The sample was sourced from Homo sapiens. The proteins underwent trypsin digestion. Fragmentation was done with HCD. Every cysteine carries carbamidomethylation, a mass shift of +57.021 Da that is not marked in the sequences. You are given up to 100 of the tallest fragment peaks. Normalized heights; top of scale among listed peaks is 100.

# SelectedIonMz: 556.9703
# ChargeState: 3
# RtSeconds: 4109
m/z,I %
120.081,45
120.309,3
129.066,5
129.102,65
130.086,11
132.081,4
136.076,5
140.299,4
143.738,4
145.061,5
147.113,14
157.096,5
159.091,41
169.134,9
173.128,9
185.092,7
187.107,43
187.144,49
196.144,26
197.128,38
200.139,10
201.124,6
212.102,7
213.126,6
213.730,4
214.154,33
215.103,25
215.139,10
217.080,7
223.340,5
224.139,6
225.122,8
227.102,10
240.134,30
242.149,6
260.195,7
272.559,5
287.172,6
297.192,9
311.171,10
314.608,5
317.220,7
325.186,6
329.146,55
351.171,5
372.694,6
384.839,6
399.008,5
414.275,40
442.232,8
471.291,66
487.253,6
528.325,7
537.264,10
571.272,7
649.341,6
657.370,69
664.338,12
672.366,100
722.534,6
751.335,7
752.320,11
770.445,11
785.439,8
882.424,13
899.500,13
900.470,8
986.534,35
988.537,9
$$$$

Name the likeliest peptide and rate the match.
QLSPEKSEIWGPGLK (confidence 99%)

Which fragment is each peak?
y1-H2O 129.102, y1-NH3 130.086, y1 147.113, W immonium 159.091, internal GPG 212.102, a2 214.154, b2-H2O 224.139, b2-NH3 225.122, b2 242.149, y2 260.195, b3-H2O 311.171, y3 317.220, internal GPGL 325.186, y4 414.275, internal SPEK 442.232, y5 471.291, b5-H2O 537.264, internal PEKSE 571.272, y6 657.370, y7 770.445, b8-NH3 882.424, y8 899.500, y9 986.534